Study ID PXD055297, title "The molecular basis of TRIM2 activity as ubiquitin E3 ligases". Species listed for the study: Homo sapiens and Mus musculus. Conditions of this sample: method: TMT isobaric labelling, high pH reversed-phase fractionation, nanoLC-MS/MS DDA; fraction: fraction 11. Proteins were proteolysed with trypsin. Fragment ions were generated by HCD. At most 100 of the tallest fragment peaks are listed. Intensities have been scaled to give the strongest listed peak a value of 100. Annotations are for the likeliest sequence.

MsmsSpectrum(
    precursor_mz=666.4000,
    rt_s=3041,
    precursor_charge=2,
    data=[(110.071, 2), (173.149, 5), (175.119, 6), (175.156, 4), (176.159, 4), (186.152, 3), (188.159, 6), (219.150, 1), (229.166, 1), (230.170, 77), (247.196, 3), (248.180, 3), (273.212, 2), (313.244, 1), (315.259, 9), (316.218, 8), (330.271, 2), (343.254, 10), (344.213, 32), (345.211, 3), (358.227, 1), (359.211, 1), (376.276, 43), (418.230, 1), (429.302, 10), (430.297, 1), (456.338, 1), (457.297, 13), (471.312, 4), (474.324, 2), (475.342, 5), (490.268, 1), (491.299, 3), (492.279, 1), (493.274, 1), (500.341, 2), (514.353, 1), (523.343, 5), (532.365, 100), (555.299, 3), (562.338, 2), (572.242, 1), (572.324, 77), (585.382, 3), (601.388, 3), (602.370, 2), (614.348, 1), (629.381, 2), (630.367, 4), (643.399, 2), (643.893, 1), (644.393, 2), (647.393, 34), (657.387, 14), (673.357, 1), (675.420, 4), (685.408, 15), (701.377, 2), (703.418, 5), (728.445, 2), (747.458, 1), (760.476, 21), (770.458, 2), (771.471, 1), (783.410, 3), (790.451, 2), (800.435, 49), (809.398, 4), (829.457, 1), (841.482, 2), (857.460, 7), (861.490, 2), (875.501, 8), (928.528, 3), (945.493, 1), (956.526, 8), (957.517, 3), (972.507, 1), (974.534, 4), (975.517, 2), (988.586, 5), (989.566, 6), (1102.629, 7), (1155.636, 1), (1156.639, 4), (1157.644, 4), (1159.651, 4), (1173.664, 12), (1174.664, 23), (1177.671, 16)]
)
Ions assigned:
376.276: y(1) +K[+229.1629]
475.342: y(2) +V
532.365: y(3) +G
647.393: y(4) +N[+0.9840]
760.476: y(5) +I
875.501: y(6) +D
988.586: y(7) +L
344.213: b(1) +[+229.1629]-N
457.297: b(2) +L
572.324: b(3) +D
685.408: b(4) +I
800.435: b(5) +N[+0.9840]
857.460: b(6) +G
956.526: b(7) +V
514.353: y(3)-H2O
629.381: y(4)-H2O
630.367: y(4)-NH3
555.299: b(3)-NH3
783.410: b(5)-NH3
316.218: a(1)
429.302: a(2)
829.457: a(6)
928.528: a(7)
230.170: tag ion
Candidate: [+229.1629]-NLDIN[+0.9840]GVK[+229.1629] [near certain]
Theoretical neutral mass: 1330.7862 Da; Mass error: -0.6 ppm; Bonds covered: 7 of 7; Observed mass: 1330.785 Da